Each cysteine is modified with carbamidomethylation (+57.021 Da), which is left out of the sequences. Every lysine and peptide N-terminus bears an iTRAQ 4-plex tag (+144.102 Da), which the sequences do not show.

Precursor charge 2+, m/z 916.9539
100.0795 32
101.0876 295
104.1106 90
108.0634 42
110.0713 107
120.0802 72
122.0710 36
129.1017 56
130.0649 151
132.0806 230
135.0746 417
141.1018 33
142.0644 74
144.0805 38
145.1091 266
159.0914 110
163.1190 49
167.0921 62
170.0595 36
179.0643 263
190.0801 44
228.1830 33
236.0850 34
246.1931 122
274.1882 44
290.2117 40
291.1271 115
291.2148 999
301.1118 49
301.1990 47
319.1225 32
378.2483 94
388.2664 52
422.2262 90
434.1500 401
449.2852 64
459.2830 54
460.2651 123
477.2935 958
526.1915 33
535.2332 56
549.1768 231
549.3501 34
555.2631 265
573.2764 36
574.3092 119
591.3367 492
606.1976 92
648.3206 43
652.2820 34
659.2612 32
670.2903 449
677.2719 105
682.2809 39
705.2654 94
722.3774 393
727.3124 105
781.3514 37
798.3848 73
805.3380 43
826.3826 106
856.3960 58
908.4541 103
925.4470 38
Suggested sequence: HGTDDGVVWMNWK
Conf.: near certain
Mods: only the fixed ones
Mass error: +0.7 ppm
Explained intensity: 55%
Bonds covered: 9 of 12
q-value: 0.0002
From protein: Fibrinogen beta chain (FGB, P02675)
Taxon: Homo sapiens
Measured neutral mass: 1831.893 Da
Stretches of unproven order: H1-D4
Fragment matches:
  291.21 y(1)
  477.29 y(2)
  591.34 y(3)
  670.29 b(5)
  722.38 y(4)
  145.11 intact tag
  555.26 b(4)
  460.27 y(2)-NH3
  574.31 y(3)-NH3
  159.09 immonium W
  110.07 immonium H
  826.38 b(7)
  727.31 b(6)
  908.45 y(5)
  422.23 b(3)-H2O
  798.38 a(7)
  459.28 y(2)-H2O
  274.19 y(1)-NH3
  925.45 b(8)
  652.28 b(5)-H2O

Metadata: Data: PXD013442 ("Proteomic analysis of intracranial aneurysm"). The analysed material came from Homo sapiens. Conditions of this sample: material: brain vessel tissue; groups in itraq mix: control and three intracranial aneurysm subgroups (pooled). Proteins were subjected to digestion with trypsin. MS instrument: LTQ Orbitrap | fragmentation: HCD.